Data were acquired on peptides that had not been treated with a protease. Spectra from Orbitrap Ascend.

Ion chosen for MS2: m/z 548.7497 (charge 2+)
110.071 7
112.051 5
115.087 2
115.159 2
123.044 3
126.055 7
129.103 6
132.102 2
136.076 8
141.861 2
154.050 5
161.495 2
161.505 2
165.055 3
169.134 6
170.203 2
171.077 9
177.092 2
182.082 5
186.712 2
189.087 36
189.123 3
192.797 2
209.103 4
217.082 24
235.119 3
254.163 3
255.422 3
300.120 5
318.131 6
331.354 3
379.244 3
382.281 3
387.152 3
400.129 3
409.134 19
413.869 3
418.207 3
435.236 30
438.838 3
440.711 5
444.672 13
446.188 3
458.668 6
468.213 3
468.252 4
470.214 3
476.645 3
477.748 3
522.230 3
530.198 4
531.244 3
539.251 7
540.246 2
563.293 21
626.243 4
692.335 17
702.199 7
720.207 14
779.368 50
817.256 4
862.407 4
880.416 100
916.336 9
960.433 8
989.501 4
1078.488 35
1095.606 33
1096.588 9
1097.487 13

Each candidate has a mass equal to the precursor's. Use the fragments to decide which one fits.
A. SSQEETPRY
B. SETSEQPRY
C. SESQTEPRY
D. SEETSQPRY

B: SETSEQPRY. Ion types: b and y; matched: 2 for A, 9 for B, 5 for C and 6 for D.

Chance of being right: 99%
Explained peaks: Imm-Y at 136.076 | y1 at 182.082 | a2 at 189.087 | b2 at 217.082 | int PR at 254.163 | b3-H2O at 300.120 | b3 at 318.131 | b4-H2O at 387.152 | y3-NH3 at 418.207 | y3 at 435.236 | y7^2 at 440.711 | int TSEQ at 446.188 | y4 at 563.293 | y5 at 692.335 | y6 at 779.368 | y7-H2O at 862.407 | y7 at 880.416